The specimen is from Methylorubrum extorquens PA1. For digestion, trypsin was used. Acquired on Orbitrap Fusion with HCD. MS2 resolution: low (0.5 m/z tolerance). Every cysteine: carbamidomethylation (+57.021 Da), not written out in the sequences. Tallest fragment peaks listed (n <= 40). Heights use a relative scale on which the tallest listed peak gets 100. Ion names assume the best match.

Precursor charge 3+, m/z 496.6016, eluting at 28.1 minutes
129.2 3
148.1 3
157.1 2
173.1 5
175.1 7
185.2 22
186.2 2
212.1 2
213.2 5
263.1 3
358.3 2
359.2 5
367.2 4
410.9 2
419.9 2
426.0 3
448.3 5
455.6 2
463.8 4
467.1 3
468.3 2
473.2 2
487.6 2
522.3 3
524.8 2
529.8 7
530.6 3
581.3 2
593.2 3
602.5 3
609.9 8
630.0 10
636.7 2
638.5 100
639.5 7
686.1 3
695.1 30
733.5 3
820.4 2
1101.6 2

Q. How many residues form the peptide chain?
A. 13 residues long.

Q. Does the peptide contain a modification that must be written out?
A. Negative.

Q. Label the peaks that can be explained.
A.
ion	m/z
y1	175.1
y5	602.5
y8++	448.3
y9++	529.8
y10++	609.9
y11++	638.5
y12++	695.1
b2	213.2
b5	593.2
y1-H2O	157.1
a2	185.2

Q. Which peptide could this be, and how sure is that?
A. VLGCYGHVSALRR (very high, 99%)

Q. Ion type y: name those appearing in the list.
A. y1, y5, y8, y9, y10, y11 and y12.

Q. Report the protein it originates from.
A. tRNA pseudouridine synthase B (truB, A0A2N9AQS3), residues 244 to 256.